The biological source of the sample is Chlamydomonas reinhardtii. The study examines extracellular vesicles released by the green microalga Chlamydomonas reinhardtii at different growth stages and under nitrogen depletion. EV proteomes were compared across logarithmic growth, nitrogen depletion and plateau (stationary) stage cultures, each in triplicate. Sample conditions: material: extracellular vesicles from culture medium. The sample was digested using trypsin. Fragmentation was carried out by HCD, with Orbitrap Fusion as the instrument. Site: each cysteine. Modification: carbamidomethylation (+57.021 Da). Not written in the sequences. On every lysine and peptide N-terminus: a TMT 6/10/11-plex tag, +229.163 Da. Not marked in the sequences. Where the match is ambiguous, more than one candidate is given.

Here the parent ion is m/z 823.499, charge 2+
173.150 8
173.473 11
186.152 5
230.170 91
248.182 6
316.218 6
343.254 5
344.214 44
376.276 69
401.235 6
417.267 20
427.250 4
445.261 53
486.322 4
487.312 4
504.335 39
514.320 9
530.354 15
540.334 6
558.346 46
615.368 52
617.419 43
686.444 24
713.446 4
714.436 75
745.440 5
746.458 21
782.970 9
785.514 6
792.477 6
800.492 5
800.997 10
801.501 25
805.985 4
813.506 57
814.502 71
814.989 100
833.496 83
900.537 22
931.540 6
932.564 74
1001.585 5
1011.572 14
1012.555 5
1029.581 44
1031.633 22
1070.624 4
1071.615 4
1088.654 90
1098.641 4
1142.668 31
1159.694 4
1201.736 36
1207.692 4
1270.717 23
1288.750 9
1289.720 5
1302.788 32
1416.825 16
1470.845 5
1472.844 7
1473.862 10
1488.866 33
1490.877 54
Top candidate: NTLGVVSELQK
Match probability: 0.99
Modified residues: only the fixed ones; Chemical formula: C67[13C]8H130N16[15N]2O22; Monoisotopic mass: 1644.9816 Da; Matched intensity: 82%; Bonds covered: 10 of 10; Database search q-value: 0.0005; Stretches of unproven order: none
Fragment assignments:
173.150 8 ?
173.473 11 ?
186.152 5 ?
230.170 91 tag ion
248.182 6 ?
316.218 6 a1
343.254 5 ?
344.214 44 b1
376.276 69 y1
401.235 6 ?
417.267 20 a2
427.250 4 b2-18
445.261 53 b2
486.322 4 y2-18
487.312 4 y2-17
504.335 39 y2
514.320 9 ?
530.354 15 a3
540.334 6 b3-18
558.346 46 b3
615.368 52 b4
617.419 43 y3
686.444 24 a5
713.446 4 ?
714.436 75 b5
745.440 5 ?
746.458 21 y4
782.970 9 ?
785.514 6 a6
792.477 6 ?
800.492 5 ?
800.997 10 ?
801.501 25 ?
805.985 4 ?
813.506 57 b6
814.502 71 prec-18^2
814.989 100 prec-17^2
833.496 83 y5
900.537 22 b7
931.540 6 ?
932.564 74 y6
1001.585 5 a8
1011.572 14 b8-18
1012.555 5 b8-17
1029.581 44 b8
1031.633 22 y7
1070.624 4 ?
1071.615 4 ?
1088.654 90 y8
1098.641 4 ?
1142.668 31 b9
1159.694 4 ?
1201.736 36 y9
1207.692 4 ?
1270.717 23 b10
1288.750 9 ?
1289.720 5 ?
1302.788 32 y10
1416.825 16 ?
1470.845 5 ?
1472.844 7 ?
1473.862 10 ?
1488.866 33 ?
1490.877 54 ?